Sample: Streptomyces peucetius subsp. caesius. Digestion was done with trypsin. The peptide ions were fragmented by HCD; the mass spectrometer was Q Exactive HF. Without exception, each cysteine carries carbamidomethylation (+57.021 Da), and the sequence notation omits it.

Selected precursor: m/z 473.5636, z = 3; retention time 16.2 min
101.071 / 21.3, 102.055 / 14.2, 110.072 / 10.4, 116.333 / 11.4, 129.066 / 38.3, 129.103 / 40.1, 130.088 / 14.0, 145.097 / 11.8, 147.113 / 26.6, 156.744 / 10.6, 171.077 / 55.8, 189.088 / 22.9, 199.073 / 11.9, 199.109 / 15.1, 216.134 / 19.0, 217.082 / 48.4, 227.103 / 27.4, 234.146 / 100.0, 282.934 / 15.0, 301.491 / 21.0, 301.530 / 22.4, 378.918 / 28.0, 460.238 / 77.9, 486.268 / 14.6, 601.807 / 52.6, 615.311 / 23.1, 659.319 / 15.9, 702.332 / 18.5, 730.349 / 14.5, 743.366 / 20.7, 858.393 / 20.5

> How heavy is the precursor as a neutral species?
1417.669 Da, calculated as (m/z − 1.00728) × 3.

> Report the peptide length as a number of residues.
Length: 12 residues.

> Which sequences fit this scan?
TDVRTEEQPESK
Estimated confidence: firm, 99%
Other possibilities: none

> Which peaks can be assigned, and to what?
234.146 y2+, 460.238 y4+, 601.807 y10++, 217.082 b2+, 129.103 y1-H2O+, 227.103 int(PE), 147.113 y1+, 189.088 a2+, 101.071 immonium Q, 216.134 y2-H2O+, 702.332 b6+, 659.319 y11++, 199.109 int(PE-CO), 486.268 int(VRTE), 102.055 immonium E, 130.088 y1-NH3+, 199.073 b2-H2O+

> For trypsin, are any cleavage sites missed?
1, located after R4.